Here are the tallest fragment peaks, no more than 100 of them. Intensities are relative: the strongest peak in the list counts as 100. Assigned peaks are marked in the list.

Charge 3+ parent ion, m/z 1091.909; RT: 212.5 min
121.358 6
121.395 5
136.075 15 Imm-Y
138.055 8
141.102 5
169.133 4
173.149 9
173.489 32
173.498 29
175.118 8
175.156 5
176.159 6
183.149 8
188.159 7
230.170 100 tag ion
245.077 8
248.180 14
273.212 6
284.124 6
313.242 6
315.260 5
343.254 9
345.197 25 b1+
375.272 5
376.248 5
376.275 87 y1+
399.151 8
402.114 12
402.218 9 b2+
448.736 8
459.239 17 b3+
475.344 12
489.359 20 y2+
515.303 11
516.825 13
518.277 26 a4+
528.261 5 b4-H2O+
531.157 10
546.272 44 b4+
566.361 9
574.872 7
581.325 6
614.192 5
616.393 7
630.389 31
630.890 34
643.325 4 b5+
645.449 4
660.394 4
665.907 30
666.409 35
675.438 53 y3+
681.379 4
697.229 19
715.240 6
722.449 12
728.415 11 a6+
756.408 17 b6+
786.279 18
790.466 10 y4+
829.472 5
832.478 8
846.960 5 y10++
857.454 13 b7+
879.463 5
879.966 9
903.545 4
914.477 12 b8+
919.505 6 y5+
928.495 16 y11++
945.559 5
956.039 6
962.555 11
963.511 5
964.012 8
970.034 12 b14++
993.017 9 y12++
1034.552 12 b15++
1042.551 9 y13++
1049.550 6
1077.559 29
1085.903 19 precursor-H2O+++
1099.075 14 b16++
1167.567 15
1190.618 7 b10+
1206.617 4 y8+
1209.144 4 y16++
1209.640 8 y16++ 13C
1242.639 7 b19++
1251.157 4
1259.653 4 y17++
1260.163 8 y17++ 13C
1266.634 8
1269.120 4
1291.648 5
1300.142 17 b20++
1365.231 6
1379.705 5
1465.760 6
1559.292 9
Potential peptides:
1. [+229.1629]-DGGSPITGYLVEYK[+229.1629]EEGTEDWIK[+229.1629] 99%
Mods: a TMT 6/10/11-plex tag on the N-terminus, a TMT 6/10/11-plex tag on K14 and a TMT 6/10/11-plex tag on K23
Formula: C140[13C]12H232N29[15N]3O47
Matched intensity: 49%
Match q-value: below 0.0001
Observed mass: 3272.705 Da

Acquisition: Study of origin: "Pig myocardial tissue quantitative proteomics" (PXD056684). Organism(s): Sus scrofa domesticus. Experimental condition: strain: Large White; material: myocardial tissue. enzyme=trypsin. For these measurements the instrument was Orbitrap Fusion and fragmentation was done by HCD.